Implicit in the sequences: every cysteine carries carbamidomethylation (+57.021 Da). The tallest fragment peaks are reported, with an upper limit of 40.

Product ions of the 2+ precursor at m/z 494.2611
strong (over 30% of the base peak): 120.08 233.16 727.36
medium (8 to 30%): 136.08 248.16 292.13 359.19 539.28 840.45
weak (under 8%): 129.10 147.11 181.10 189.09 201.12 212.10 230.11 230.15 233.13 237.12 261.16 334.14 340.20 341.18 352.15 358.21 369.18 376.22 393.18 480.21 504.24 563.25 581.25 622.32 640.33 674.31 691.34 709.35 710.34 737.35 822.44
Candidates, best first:
1) FLSTYQTK	confident
Modifications: none
Formula: C46H70N10O14
Calculated mass: 986.5073 Da
Error: +0.4 ppm
Matched intensity: 93%
Bond coverage: 7 of 7
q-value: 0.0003
Organism: Homo sapiens
Measured neutral mass: 986.508 Da
Stretches of unproven order: none
Interpreted peaks: 147.11 (y1 +K); 248.16 (y2 +T); 376.22 (y3 +Q); 539.28 (y4 +Y); 640.33 (y5 +T); 727.36 (y6 +S); 840.45 (y7 +L); 261.16 (b2 +FL); 129.10 (y1-18); 230.15 (y2-18); 358.21 (y3-18); 359.19 (y3-17); 622.32 (y5-18); 709.35 (y6-18); 822.44 (y7-18); 233.16 (a2); 189.09 (int. ST); 201.12 (int. LS); 212.10 (int. QT-18); 230.11 (int. QT); 292.13 (int. YQ); 334.14 (int. STY-18); 352.15 (int. STY); 393.18 (int. TYQ); 480.21 (int. STYQ); 120.08 (imm F); 136.08 (imm Y)

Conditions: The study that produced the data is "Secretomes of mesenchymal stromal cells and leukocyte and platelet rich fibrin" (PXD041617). The material is from Homo sapiens. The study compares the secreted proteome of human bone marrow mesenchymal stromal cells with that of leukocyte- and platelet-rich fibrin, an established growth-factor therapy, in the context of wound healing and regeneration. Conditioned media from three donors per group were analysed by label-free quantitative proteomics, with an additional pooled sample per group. The sample: material: L-PRF conditioned medium; extract: conditioned medium, 3 kDa ultrafiltration. Proteolysis was carried out with trypsin. The fragmentation method was HCD, and the measurements were made on LTQ Orbitrap Elite.